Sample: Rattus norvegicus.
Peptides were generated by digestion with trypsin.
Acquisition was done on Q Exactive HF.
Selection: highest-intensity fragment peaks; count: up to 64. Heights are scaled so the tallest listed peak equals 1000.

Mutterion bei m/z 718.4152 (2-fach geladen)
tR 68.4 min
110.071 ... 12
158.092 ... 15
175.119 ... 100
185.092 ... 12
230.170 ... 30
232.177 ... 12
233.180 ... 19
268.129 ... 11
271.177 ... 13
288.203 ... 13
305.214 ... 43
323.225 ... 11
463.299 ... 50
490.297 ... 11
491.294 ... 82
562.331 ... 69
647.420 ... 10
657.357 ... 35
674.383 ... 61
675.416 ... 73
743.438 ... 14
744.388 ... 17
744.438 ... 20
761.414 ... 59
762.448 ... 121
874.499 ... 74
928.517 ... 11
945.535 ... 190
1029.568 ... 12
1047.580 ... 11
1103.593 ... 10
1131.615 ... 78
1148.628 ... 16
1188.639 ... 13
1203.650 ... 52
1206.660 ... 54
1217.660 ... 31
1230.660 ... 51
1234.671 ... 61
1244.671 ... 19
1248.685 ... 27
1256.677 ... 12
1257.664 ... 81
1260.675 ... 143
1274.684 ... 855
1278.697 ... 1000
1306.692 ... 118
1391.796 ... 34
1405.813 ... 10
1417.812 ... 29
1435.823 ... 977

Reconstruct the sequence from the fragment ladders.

The precursor at m/z 718.4152, charge 2+, has a neutral mass of 1434.816 Da.

The y series is read from the C-terminus and starts from water plus a proton (19.018):
y1 175.119: +156.101 = R
y2 288.203: +113.084 = L/I
y4 490.297: +202.094 = possibly A + M, or T + T
y6 674.383: +184.086 = possibly P + S
y7 761.414: +87.031 = S
y8 874.499: +113.085 = L/I
y9 945.535: +71.036 = A
Delta (MH+ - last y): 490.29 = W with the terminal +304.21

The b ions, taken from the N-terminus, build up from a proton (1.007):
b1 491.294: +490.287 = W with the terminal +304.21
b2 562.331: +71.037 = A
b3 675.416: +113.085 = L/I
b4 762.448: +87.032 = S
b? 1047.580: +285.132 = possibly E + R, or V + W
b? 1148.628: +101.048 = T
From the final b ion to the whole peptide (MH+ minus water): 269.18 = possibly L/I + R

Given the precursor mass, the b ion at 1047.580 and the y ion at 490.297 break bonds that are 101.05 apart: T

The steps fix (tmtpro)-WALS[184.086 Da]TTLR, where a mass stands for residues that they leave open. L stands for leucine or isoleucine, which have the same mass.

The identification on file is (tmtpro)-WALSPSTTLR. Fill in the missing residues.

The gap of 184.086 is PS, calculated 184.085.
Its calculated mass is 1434.816 Da, and the precursor gives 1434.816.

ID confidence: 0.99
Labelled peaks: 158.092 = y1-17, 175.119 = y1, 271.177 = y2-17, 288.203 = y2, 305.214 = cleaved tag, 463.299 = a1, 490.297 = y4, 491.294 = b1, 562.331 = b2, 647.420 = a3, 657.357 = y6-17, 674.383 = y6, 675.416 = b3, 744.388 = y7-17, 744.438 = b4-18, 761.414 = y7, 762.448 = b4, 874.499 = y8, 928.517 = b6-18, 945.535 = y9, 1029.568 = b7-18, 1047.580 = b7, 1148.628 = b8, 1435.823 = precursor